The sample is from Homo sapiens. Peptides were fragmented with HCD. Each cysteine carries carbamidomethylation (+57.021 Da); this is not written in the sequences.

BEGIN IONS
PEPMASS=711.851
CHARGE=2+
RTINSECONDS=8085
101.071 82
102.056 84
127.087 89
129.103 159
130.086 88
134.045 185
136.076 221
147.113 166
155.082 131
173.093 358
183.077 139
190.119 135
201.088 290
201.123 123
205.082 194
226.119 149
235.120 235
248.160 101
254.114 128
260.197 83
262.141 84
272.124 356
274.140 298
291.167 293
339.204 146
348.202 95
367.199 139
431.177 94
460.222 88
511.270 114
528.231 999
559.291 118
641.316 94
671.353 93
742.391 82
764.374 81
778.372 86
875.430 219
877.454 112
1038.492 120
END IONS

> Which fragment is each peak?
y1 +D = 134.045, y2 +A = 205.082, y4 +PE = 431.177, y5 +P = 528.231, y6 +L = 641.316, y7 +H = 778.372, y8 +P = 875.430, y9 +Y = 1038.492, b2 +EA = 201.088, b3 +A = 272.124, b2-18 = 183.077, b3-18 = 254.114, b4-18 = 367.199, b7-18 = 764.374, b8-18 = 877.454, a1 = 102.056, a2 = 173.093, int. PH = 235.120, int. PHL = 348.202, int. LYPH = 511.270, int. PHLPPE = 671.353, immonium Y = 136.076

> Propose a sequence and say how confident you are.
{"EAALYPHLPPEAD": "99%"}

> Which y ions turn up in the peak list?
y1, y2, y4, y5, y6, y7, y8 and y9.

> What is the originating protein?
Sequestosome-1 (SQSTM1, Q13501), residues 379 to 391.

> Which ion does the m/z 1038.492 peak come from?
Assignment for m/z 1038.492: y9, i.e. the last 9 residues (YPHLPPEAD), charge 1+.

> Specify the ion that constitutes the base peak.
The peak at m/z 528.231 belongs to y5, i.e. the last 5 residues (PPEAD), charge 1+.